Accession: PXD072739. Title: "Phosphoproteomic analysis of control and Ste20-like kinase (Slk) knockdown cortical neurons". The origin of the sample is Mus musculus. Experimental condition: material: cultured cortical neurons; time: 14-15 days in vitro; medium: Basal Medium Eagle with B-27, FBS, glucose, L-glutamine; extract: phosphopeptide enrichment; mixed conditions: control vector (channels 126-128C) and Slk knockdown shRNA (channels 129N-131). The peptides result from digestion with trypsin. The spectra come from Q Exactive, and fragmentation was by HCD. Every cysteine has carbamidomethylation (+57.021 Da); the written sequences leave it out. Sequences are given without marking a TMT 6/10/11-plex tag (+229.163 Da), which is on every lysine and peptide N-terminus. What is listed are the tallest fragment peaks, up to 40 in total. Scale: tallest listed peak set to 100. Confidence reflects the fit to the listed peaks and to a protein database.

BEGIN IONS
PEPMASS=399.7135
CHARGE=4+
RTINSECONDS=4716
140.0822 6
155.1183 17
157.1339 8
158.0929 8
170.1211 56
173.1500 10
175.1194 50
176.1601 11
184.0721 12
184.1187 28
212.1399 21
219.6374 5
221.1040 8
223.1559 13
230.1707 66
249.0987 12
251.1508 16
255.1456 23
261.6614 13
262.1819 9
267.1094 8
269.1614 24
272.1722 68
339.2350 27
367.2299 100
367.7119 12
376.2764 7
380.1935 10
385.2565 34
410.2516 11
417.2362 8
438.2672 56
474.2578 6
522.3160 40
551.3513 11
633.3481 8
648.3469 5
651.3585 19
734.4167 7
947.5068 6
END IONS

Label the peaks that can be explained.
175.1194: y1+, 272.1722: y2+, 385.2565: y3+, 522.3160: y4+, 261.6614: y4++, 651.3585: y5+, 367.2299: b1+, 184.1187: b1++, 438.2672: b2+, 219.6374: b2++, 551.3513: b3+, 158.0929: y1-NH3+, 255.1456: y2-NH3+, 633.3481: y5-H2O+, 417.2362: y7-H3PO4++, 947.5068: y9-H3PO4+, 474.2578: y9-H3PO4++, 734.4167: b6-H3PO4+, 367.7119: b6-H3PO4++, 339.2350: a1+, 223.1559: internal HL-CO, 249.0987: internal EH-H2O, 251.1508: internal HL, 267.1094: internal EH, 380.1935: internal LEH, 230.1707: cleaved tag

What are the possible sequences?
HALGGS[+79.9663]LEHLPR (confidence 99%)

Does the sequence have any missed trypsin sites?
Missed cleavages: none.

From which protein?
Coiled-coil domain-containing protein 85A (Ccdc85a, Q5SP85), residues 337 to 348.

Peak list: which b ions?
b1, b2 and b3.

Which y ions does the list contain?
y1, y2, y3, y4 and y5.